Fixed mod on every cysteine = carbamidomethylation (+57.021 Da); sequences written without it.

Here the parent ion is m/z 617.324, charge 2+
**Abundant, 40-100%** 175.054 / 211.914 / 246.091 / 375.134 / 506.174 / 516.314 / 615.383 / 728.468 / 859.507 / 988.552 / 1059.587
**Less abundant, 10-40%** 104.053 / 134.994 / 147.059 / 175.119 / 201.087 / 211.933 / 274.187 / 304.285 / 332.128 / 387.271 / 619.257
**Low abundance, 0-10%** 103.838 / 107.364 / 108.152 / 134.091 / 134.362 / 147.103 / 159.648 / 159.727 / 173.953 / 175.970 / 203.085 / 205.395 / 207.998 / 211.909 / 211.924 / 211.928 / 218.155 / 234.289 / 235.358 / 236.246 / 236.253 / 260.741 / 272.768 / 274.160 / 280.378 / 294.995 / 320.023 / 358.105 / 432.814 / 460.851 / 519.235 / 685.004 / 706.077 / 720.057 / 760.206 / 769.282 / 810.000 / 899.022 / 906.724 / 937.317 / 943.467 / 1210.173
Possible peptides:
1. (carb)-MAEMLVELVR - confident
Mods: carbamylation on the N-terminus
Explained intensity: 70%
Source protein: MORF4 family-associated protein 1 (MRFAP1, Q9Y605)
Precursor neutral mass: 1232.633 Da
Order not fixed by the main ion series: none
Labelled peaks: 104.053 [imm M] | 147.059 [a1] | 175.054 [b1] | 175.119 [y1] | 201.087 [internal AE] | 246.091 [b2] | 274.187 [y2] | 332.128 [internal AEM] | 375.134 [b3] | 387.271 [y3] | 506.174 [b4] | 516.314 [y4] | 615.383 [y5] | 619.257 [b5] | 728.468 [y6] | 859.507 [y7] | 988.552 [y8] | 1059.587 [y9]

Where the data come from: The sample was taken from Homo sapiens. The sample: strain: U2OS; material: cells; method: Q Exactive HF; fraction: F5. Enzymatic digestion was performed using trypsin. The data were collected using HCD fragmentation.